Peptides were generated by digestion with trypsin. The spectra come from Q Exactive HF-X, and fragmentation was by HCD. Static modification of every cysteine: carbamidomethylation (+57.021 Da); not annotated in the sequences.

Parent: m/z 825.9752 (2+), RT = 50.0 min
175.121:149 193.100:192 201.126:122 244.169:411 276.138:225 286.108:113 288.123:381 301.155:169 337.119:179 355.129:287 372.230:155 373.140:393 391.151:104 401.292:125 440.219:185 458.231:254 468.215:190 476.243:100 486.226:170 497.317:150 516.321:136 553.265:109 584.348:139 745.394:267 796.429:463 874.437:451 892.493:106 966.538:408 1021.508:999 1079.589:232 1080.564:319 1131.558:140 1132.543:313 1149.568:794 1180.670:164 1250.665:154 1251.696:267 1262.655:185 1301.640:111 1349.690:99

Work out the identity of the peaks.
244.17: y2, 301.16: b4, 497.32: y5, 553.27: internal PDSPGV, 584.35: y6, 796.43: y8, 892.49: y9-NH3, 966.54: y10, 1180.67: y12, 1251.70: y13

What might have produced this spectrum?
* VGSGVATLGLPDSPGVPK, probability 0.90
Likely co-fragmented peptide: ESSSIQFENDDLLR, 2+, precursor 826.90. Ions: 175.12: y1, 391.15: b4, 401.29: y3, 516.32: y4, 745.39: y6, 874.44: y7, 1021.51: y8, 1149.57: y9, 1262.66: y10, 1349.69: y11